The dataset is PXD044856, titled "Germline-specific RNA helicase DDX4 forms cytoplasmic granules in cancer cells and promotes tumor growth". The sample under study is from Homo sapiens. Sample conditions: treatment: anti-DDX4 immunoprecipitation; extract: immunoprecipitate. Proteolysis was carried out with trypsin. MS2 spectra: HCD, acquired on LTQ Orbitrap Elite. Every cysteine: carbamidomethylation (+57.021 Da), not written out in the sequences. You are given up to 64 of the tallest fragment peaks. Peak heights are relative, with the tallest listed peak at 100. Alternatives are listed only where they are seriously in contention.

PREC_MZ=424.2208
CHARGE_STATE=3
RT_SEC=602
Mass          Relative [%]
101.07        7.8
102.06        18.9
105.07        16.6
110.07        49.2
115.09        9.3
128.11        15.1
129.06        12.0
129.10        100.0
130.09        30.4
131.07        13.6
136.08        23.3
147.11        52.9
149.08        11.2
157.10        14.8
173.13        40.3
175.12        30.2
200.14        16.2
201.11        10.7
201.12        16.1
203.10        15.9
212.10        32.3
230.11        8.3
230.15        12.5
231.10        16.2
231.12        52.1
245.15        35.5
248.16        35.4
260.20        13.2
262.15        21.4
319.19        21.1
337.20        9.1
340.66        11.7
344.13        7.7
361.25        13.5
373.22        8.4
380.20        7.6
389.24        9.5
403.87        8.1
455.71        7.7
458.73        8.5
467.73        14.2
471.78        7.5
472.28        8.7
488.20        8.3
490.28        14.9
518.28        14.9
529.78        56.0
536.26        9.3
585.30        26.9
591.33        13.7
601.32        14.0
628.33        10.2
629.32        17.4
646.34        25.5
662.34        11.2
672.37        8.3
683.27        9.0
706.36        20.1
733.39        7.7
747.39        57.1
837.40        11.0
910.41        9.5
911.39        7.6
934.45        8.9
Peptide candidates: no peptide assigned